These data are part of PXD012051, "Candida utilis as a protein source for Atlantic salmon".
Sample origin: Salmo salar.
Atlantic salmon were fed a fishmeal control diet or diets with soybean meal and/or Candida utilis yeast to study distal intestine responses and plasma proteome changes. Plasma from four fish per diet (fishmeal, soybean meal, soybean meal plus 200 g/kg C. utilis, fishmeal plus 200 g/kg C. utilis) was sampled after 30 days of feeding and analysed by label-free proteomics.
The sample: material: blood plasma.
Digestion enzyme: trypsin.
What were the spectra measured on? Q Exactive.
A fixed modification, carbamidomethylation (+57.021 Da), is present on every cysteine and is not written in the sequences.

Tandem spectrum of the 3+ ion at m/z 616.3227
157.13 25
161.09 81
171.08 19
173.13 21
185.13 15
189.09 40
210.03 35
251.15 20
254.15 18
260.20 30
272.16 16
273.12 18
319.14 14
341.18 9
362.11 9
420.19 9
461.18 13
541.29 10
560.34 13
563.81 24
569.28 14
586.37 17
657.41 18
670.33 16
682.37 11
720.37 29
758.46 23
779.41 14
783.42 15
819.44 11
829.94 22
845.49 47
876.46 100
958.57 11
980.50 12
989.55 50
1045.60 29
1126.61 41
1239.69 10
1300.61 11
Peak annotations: 260.20 (y2 +LK), 560.34 (y5 +SNV), 720.37 (y6 +C), 819.44 (y7 +V), 876.46 (y8 +G), 989.55 (y9 +I), 1126.61 (y10 +H), 563.81 (y10^2+), 1239.69 (y11 +L), 779.41 (y14^2+ +GNF), 829.94 (y15^2+ +T), 189.09 (b2 +TS), 272.16 (y5-NH3^2+), 171.08 (b2-H2O), 161.09 (a2), 251.15 (internal-LH), 273.12 (internal-TGN), 319.14 (internal-GNF), 362.11 (internal-CSN), 420.19 (internal-TGNF), 461.18 (internal-VCSN)
Peptide: TSTGNFLHIGVCSNVLK
Match probability: 99%
Mods: only the fixed ones
Monoisotopic mass: 1845.9407 Da
Precursor error: +3.0 ppm
Explained intensity: 62%
Bond coverage: 10 of 16
Residues the ladder does not order: T1-S2, G4-F6, S13-V15, L16-K17